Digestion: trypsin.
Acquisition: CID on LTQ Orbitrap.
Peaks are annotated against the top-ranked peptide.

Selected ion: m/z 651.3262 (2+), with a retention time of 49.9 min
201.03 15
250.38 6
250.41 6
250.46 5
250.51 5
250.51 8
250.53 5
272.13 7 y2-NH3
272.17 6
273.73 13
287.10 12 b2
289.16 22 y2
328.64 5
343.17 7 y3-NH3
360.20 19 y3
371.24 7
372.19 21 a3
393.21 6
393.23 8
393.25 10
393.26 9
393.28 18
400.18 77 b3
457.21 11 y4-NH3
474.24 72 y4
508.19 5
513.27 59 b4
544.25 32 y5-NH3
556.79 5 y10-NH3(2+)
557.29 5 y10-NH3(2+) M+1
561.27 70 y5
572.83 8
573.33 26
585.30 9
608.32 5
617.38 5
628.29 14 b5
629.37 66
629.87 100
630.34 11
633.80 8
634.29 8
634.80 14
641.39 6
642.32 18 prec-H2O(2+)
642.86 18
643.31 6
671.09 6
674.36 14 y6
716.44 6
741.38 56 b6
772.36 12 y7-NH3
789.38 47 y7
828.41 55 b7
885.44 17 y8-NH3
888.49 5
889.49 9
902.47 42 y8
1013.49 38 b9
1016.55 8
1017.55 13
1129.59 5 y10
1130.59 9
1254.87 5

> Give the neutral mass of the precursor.
With 1.00728 as the proton mass, (m/z − 1.00728) × 2 = 1300.638 Da.

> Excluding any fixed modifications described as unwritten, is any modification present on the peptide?
Yes, carbamylation on the N-terminus.

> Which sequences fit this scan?
[Carbamyl]-ENIIDLSNANR
ID confidence: 0.90

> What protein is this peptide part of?
Major urinary protein 11 (Mup11, P04938), residues 165 to 175; the same sequence is also encoded elsewhere (other genes: 13).